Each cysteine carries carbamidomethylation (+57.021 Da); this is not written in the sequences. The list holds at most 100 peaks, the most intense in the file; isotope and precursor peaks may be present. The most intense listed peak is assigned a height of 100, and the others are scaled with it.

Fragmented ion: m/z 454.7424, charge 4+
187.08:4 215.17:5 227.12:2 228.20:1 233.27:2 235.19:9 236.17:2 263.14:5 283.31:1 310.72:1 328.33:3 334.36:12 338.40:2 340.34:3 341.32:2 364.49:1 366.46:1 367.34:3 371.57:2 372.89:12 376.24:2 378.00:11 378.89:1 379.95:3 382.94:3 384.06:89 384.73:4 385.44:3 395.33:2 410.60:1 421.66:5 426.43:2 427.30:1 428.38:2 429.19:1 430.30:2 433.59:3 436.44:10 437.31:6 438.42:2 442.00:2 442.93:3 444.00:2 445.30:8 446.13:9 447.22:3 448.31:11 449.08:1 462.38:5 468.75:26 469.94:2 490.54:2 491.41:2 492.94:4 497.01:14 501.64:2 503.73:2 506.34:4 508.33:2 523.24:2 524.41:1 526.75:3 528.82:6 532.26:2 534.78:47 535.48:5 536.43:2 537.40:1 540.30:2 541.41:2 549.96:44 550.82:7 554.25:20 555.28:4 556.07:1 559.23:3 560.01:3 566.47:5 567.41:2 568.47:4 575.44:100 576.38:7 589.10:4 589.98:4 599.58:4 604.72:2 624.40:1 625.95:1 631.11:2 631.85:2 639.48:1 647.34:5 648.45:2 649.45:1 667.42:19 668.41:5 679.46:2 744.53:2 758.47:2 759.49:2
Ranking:
1) DVLPELPEPDEIKGHK	99%
Elemental formula: C81H130N20O27
Calculated mass: 1814.9414 Da
Precursor mass error: -0.5 ppm
Explained intensity: 49%
Cleavages seen: 5 of 15
Observed mass: 1814.940 Da
Peaks accounted for: y10^2 = 575.44, y10^3 = 384.06, y14^3 = 534.78, b5 = 554.25, b6 = 667.42, y13^3 = 497.01, b6^2 = 334.36, y4^2 = 235.19, b6 13C = 668.41, b2 = 215.17, b5 13C = 555.28, b3 = 328.33

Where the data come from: Sample from Magallana gigas. Sample conditions: material: gill mitochondria; extract: phosphoprotein-enriched mitochondrial proteins. The proteins had been digested by trypsin. Fragmented by CID. MS2 resolution: low (0.5 m/z tolerance).